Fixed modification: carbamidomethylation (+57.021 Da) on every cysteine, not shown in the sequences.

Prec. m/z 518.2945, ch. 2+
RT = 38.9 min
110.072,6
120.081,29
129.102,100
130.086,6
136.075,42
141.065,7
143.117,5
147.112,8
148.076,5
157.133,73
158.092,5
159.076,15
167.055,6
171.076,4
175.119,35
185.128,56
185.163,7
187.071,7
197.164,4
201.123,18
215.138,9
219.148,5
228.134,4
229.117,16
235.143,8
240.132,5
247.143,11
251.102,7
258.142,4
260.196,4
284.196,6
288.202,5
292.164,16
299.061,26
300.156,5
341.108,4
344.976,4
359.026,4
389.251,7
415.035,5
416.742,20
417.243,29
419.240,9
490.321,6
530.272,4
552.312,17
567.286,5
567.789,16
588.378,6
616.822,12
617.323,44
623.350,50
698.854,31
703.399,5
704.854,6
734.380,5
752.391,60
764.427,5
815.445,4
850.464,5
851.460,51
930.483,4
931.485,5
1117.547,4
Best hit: ALVEAYTIR
Confidence in the match: high, 99%
Formula: C47H78N12O14
Bond coverage: 7 of 8
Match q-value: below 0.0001
Taxon: Phaeodactylum tricornutum
Neutral mass: 1034.574 Da
Peak identities: 157.133 is a2; 752.391 is y6; 185.128 is b2; 851.460 is y7; 623.350 is y5; 136.075 is imm. Y; 175.119 is y1; 201.123 is int VE-CO; 552.312 is y4; 229.117 is int VE; 215.138 is int TI; 389.251 is y3; 284.196 is b3; 734.380 is y6-H2O; 288.202 is y2; 158.092 is y1-NH3; 300.156 is int VEA

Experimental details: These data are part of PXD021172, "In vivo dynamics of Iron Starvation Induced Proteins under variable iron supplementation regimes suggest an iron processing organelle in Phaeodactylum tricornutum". Sample from Phaeodactylum tricornutum. Recorded for this sample: material: cells. Digestion: trypsin. The experiment used Q Exactive Plus as its mass spectrometer.